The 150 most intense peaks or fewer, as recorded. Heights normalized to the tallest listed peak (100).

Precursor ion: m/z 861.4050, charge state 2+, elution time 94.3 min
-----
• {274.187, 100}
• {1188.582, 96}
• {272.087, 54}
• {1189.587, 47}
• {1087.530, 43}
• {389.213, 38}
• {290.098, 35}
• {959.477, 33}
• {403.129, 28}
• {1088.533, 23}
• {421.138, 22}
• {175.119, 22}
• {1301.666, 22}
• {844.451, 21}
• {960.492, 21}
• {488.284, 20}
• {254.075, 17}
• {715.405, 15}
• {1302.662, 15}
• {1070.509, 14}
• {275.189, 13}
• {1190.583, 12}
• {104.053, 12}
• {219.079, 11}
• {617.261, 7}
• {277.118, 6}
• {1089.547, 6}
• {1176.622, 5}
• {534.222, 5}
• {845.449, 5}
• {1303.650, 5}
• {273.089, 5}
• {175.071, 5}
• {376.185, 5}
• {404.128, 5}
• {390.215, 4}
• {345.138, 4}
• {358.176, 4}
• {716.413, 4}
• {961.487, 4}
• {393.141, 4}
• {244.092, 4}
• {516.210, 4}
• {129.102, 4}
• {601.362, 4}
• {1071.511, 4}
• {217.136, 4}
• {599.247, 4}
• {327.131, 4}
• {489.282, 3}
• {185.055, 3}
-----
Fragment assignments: 175.119 = y1, 274.187 = y2, 389.213 = y3, 488.284 = y4, 601.362 = y5, 715.405 = y6, 844.451 = y7, 959.477 = y8, 1087.530 = y9, 1188.582 = y10, 1301.666 = y11, 290.098 = b3, 421.138 = b4, 534.222 = b5, 1070.509 = y9-17, 185.055 = b2-18, 272.087 = b3-18, 403.129 = b4-18, 516.210 = b5-18, 617.261 = b6-18, 175.071 = a2, 393.141 = a4, 219.079 = internal-SM, 244.092 = internal-QD, 327.131 = internal-TQD-18, 345.138 = internal-TQD, 104.053 = M immonium, 273.089 = b3-18+i, 275.189 = y2+i, 390.215 = y3+i, 716.413 = y6+i, 845.449 = y7+i, 1071.511 = y9-17+i, 1088.533 = y9+i, 1189.587 = y10+i, 1190.583 = y10+2i, 1302.662 = y11+i
Sequences that fit: {"DSSMLTQDENIVDVR": "high, 99%"}
Calculated monoisotopic mass: 1720.7938 Da
Matched intensity: 89%
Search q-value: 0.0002
Precursor neutral mass: 1720.795 Da
Order taken from the database: D1-S3

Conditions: The proteins had been digested by trypsin. Fragment spectra were generated by HCD and measured on Q Exactive HF.